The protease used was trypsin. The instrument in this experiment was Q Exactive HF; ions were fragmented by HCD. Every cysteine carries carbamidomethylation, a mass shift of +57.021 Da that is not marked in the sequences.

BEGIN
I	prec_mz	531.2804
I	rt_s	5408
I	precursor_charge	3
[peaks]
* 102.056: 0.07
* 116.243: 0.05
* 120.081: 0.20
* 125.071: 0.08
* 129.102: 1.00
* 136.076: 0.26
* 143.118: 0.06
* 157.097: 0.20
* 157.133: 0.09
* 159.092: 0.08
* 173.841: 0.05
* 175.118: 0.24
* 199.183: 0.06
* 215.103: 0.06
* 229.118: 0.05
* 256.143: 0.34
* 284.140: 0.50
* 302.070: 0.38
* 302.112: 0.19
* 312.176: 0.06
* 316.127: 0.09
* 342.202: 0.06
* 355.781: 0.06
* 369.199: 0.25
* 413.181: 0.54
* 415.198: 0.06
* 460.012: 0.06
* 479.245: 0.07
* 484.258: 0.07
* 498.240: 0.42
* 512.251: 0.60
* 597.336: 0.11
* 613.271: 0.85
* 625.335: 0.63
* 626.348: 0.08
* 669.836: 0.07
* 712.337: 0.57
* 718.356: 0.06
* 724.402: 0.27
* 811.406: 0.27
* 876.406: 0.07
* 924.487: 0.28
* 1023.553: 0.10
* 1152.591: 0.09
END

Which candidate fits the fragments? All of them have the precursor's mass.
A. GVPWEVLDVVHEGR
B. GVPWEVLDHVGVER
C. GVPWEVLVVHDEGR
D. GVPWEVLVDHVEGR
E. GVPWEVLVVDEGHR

Candidate E, GVPWEVLVVDEGHR. b and y ions with a match: 9 for A, 8 for B, 10 for C, 9 for D and 13 for E.

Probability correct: 0.99
What each peak is: imm(E) (102.056) | a2 (129.102) | b2 (157.097) | imm(W) (159.092) | y1 (175.118) | internal-VD (215.103) | internal-EV (229.118) | internal-PW-CO (256.143) | internal-PW (284.140) | y2 (312.176) | internal-WE (316.127) | internal-EVL (342.202) | y3 (369.199) | internal-PWE (413.181) | internal-WEV (415.198) | y12+++ (479.245) | y4 (498.240) | internal-VPWE (512.251) | y5 (613.271) | internal-PWEVL (625.335) | y11++ (669.836) | y6 (712.337) | y12++ (718.356) | internal-PWEVLV (724.402) | y7 (811.406) | y8 (924.487) | y9 (1023.553) | y10 (1152.591)